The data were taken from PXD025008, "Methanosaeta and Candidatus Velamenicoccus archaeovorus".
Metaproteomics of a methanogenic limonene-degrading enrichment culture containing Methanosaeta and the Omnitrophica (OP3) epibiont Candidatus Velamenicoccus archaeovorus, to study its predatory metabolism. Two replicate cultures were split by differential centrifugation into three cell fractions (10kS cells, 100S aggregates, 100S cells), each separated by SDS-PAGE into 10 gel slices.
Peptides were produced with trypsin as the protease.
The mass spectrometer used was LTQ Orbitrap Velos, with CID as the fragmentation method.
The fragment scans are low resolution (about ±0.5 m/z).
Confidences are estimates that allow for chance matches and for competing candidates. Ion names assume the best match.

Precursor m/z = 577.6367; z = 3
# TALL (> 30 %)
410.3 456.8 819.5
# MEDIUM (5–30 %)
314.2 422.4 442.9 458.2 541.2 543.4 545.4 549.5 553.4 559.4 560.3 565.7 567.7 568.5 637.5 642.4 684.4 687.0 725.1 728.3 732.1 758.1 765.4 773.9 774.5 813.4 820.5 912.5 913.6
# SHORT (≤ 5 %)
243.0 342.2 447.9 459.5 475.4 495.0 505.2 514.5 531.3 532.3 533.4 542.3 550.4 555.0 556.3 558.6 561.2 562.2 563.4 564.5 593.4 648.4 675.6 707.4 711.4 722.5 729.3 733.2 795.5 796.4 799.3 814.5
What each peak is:
- y5, 593.4
- y6, 722.5
- y7, 819.5
- y7(2+), 410.3
- y10(2+), 545.4
- y15(2+), 773.9
- b5, 458.2
- b7, 642.4
- b9, 813.4
- b10, 912.5
- b10(2+), 456.8
- b9 M+1, 814.5
- y7 M+1, 820.5
- b10 M+1, 913.6
Best candidate: AISDAIAGNVPEGFELK - probable
Modifications: none; Molecular formula: C77H123N19O26; Monoisotopic mass: 1729.8887 Da; Intensity explained: 51%; Bonds covered: 7 of 16; Measured neutral mass: 1729.888 Da